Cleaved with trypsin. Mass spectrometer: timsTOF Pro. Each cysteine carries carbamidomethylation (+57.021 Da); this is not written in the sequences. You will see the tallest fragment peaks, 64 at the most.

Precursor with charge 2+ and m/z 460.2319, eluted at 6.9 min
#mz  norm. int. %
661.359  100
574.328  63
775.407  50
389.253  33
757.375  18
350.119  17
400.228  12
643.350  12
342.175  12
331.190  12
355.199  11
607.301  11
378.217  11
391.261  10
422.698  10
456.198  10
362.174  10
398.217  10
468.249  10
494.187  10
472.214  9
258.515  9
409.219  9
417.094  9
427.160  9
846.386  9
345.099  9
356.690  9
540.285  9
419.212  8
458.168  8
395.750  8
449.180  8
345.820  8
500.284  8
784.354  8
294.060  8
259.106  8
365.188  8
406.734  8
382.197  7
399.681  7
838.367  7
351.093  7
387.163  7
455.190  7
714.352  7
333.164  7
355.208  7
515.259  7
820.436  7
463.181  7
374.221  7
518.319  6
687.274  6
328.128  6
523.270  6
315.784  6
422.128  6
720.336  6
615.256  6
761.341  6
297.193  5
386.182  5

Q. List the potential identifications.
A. {"GSNSGQTLR": "firm, 99%"}

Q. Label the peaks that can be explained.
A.
259.11: b3
328.13: b4-H2O
331.19: y6^2
387.16: NSGQ internal
389.25: y3
500.28: y4-NH3
574.33: y5
643.35: y6-H2O
661.36: y6
775.41: y7

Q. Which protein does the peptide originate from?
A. DnaJ-class molecular chaperone (CCNA_02860, A0A0H3CBN0), residues 256 to 264.

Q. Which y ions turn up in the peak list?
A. y3, y5, y6 and y7.

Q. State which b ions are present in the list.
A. b3.

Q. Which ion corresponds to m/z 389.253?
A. The peak at m/z 389.253 is y3: the last 3 residues (TLR), charge 1+.